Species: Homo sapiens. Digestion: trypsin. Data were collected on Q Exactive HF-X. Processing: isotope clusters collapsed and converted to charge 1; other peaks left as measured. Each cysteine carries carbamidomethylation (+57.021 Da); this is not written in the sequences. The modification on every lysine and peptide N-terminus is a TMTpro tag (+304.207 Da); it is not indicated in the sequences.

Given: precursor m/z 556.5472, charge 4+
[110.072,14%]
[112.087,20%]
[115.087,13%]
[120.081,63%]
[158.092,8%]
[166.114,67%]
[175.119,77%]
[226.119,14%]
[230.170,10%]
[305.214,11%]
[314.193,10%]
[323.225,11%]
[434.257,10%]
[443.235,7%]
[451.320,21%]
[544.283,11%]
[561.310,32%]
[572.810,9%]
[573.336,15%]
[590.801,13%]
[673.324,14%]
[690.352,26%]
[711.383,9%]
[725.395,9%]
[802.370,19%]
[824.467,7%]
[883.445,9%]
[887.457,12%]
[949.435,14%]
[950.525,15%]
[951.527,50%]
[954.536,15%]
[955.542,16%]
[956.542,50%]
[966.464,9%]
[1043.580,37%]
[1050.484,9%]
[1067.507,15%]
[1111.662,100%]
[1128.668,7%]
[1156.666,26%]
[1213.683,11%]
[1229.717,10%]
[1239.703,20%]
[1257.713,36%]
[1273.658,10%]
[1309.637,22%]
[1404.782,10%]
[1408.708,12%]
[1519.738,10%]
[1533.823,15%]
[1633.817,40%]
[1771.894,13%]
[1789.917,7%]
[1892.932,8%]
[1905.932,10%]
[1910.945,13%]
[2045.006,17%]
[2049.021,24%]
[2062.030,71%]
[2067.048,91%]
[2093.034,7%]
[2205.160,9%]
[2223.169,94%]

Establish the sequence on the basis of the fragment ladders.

The neutral mass of the precursor (m/z 556.5472, 4+) is 2222.160 Da.

The y series goes from the C-terminus, and its starting value is water plus a proton (19.018):
y1 175.119: +156.101 = R
y 561.310: +386.191 = a gap (residues unknown)
y 690.352: +129.042 = E
y 966.464: +276.112 = perhaps E + F (order unknown)
y 1067.507: +101.043 = T
y 1309.637: +242.130 = perhaps E + L/I (order unknown)
y 1408.708: +99.071 = V
y 1633.817: +225.109 = perhaps P + Q (order unknown)
y 1789.917: +156.100 = R
Delta mass, final y ion to intact peptide (MH+): 433.25 = E with the terminal +304.21

b ladder, starting at 1.007 for a proton, read from the N-terminus:
b1 434.257: +433.250 = E with the terminal +304.21
b 1043.580: +609.323 = a gap (residues unknown)
b 1156.666: +113.086 = L/I
b 1257.713: +101.047 = T
b 1404.782: +147.069 = F
b 1533.823: +129.041 = E

Between the cleavages of b 1043.580 and y 1309.637, by the precursor mass: 129.04 = E

Combined: ER(225.109 Da)VELTFEE(386.191 Da)R. These steps give only the mass of each gap. Read L as L or I.

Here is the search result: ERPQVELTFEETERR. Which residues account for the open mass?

The gap of 225.109 is PQ, calculated 225.111.
The gap of 386.191 is TER, calculated 386.191.
Peptide mass: 2222.162 Da (calculated).

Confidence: near certain, 99%
Ions assigned: 2223.169 [parent]; 175.119 [y1]; 166.114 [y2(2+)]; 120.081 [Imm-F]; 1633.817 [y13]; 1043.580 [b6]; 1257.713 [b8]; 561.310 [y4]; 1156.666 [b7]; 690.352 [y5]; 1309.637 [y10]; 112.087 [Imm-R-17]; 1239.703 [b8-18]; 802.370 [y6-17]; 1067.507 [y8]; 573.336 [b2-17]; 1533.823 [b10]; 673.324 [y5-17]; 226.119 [int PQ]; 949.435 [y7-17]; 590.801 [y9(2+)]; 1771.894 [y14-18]; 1408.708 [y11]; 305.214 [intact tag]; 544.283 [y4-17]; 1229.717 [a8]; 314.193 [y2-17]; 1519.738 [y12-17]; 434.257 [b1]; 1404.782 [b9]; 966.464 [y7]; 1050.484 [y8-17]; 158.092 [y1-17]; 1128.668 [a7]; 443.235 [y3-17]; 1789.917 [y14]